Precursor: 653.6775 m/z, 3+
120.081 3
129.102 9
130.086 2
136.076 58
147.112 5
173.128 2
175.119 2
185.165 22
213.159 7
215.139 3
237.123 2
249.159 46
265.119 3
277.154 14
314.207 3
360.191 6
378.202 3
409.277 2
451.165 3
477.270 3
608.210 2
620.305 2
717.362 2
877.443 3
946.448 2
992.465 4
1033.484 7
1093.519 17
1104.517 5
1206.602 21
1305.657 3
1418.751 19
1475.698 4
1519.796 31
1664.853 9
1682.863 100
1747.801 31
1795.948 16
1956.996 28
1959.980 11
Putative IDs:
1. YLRASMTNLVKM(ox)GFPSK (35%)
2. YLRASM(ox)TNLVKMGFPSK (25%)
3. other (40%)
Measured neutral mass: 1958.011 Da
Annotation under the best match: 120.08: Imm-F; 129.10: y1-H2O; 130.09: y1-NH3; 136.08: Imm-Y; 147.11: y1; 185.17: int LV-CO; 213.16: int LV; 249.16: a2; 277.15: b2; 1664.85: y15-H2O; 1682.86: y15; 1795.95: y16

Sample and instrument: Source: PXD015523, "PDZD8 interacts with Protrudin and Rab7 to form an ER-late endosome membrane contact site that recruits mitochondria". Source organism: Homo sapiens. Experimental condition: strain: HCT116; material: cells; treatment: DSP crosslinking; extract: immunoprecipitation, on-bead tryptic digest. Protease: trypsin. Instrument of acquisition: Q Exactive Plus. Fragments with a clear isotope pattern were recalculated as singly charged ions.